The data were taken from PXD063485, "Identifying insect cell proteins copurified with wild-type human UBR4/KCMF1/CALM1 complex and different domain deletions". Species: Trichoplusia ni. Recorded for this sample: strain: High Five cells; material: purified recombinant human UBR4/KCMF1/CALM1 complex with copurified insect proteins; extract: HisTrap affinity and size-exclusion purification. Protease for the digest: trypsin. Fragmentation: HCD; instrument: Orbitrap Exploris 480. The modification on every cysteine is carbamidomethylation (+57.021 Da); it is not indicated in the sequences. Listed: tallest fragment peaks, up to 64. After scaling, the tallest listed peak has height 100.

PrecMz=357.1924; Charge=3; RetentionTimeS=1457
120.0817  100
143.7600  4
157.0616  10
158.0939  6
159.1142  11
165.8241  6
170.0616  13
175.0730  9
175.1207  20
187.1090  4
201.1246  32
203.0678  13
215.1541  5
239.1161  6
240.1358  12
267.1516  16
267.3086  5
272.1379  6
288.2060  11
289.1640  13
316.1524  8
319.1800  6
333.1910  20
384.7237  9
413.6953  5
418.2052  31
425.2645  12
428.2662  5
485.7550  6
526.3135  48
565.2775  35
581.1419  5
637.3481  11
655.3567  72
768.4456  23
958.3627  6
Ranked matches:
1) VSDIETHIR [99%]
Elemental formula: C45H76N14O16 | Calculated monoisotopic mass: 1068.5564 Da | Matched intensity: 41% | Source protein: E3 ubiquitin-protein ligase (LOC113494342, A0A7E5VJS4) | Protein's organism: Trichoplusia ni | Measured neutral mass: 1068.555 Da
Explained peaks: 158.0939 [y_1-NH3]; 159.1142 [a_2]; 175.1207 [y_1]; 187.1090 [b_2]; 288.2060 [y_2]; 316.1524 [internal-SDI]; 319.1800 [y_5-H2O 2+]; 384.7237 [y_6 2+]; 425.2645 [y_3]; 485.7550 [y_8 2+]; 526.3135 [y_4]; 637.3481 [y_5-H2O]; 655.3567 [y_5]; 768.4456 [y_6]